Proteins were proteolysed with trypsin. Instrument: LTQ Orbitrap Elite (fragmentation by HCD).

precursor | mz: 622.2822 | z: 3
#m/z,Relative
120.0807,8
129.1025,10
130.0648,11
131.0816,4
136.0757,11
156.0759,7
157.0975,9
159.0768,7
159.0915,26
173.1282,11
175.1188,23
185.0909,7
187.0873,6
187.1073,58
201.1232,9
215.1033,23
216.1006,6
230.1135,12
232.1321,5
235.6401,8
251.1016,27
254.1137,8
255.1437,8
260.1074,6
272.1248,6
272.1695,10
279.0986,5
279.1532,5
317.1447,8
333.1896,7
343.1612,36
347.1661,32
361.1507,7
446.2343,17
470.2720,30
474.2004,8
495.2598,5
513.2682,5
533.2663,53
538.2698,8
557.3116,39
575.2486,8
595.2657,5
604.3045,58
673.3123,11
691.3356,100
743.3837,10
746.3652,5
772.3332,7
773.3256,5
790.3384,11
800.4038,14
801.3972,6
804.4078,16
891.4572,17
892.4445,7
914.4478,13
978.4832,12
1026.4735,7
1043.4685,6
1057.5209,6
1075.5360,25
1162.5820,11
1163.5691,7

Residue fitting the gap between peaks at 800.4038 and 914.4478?
A gap of 114.0440 fits asparagine (N), residue mass 114.0429.

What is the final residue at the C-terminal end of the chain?
The residue is arginine (R).

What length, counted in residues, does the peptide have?
Peptide length = 16 residues.

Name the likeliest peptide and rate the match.
QTTVTC(+57.02)MENGWSPTPR
Confidence in the match: near certain
Alternative assignments: none found

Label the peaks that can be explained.
y4 (470.2720), W immonium (159.0915), y1 (175.1188), y7 (800.4038), y8 (914.4478), b2 (230.1135), y6 (743.3837), y2 (272.1695), y4^2 (235.6401), y2-NH3 (255.1437), y5^2 (279.1532), b5-H2O (513.2682)

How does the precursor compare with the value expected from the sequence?
Theoretical m/z = 622.2821, thus error = +0.2 ppm.